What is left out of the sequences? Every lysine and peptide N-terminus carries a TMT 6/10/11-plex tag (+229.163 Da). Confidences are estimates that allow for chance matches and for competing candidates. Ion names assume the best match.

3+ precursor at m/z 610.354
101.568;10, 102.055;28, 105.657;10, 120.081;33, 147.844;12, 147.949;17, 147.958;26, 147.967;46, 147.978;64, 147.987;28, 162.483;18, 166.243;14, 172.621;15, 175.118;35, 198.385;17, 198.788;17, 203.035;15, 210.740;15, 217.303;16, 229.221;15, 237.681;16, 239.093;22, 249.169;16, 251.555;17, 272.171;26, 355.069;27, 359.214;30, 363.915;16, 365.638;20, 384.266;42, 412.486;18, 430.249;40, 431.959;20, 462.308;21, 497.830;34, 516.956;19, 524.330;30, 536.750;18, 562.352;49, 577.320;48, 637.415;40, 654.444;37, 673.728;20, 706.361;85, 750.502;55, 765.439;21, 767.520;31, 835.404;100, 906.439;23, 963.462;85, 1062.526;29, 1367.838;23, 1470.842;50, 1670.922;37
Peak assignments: 175.118 (y1) | 272.171 (y2) | 654.444 (y5) | 767.520 (y6) | 384.266 (y6 2+) | 462.308 (y8 2+) | 497.830 (y9 2+) | 562.352 (y10 2+) | 1470.842 (y13) | 359.214 (b1) | 430.249 (b2) | 577.320 (b3) | 706.361 (b4) | 835.404 (b5) | 906.439 (b6) | 963.462 (b7) | 1062.526 (b8) | 524.330 (y4-NH3) | 637.415 (y5-NH3) | 750.502 (y6-NH3) | 102.055 (immonium E) | 120.081 (immonium F)
Proposed peptides:
1. EAFEEAGVLLLRPR [99%]
Cleavages seen: 11 of 13
Residues whose order the peaks leave open: L10-R12

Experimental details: Origin (species): Canis lupus familiaris. Sample details: strain: MDCK-II. The proteins had been digested by trypsin. The instrument used was Orbitrap Fusion Lumos.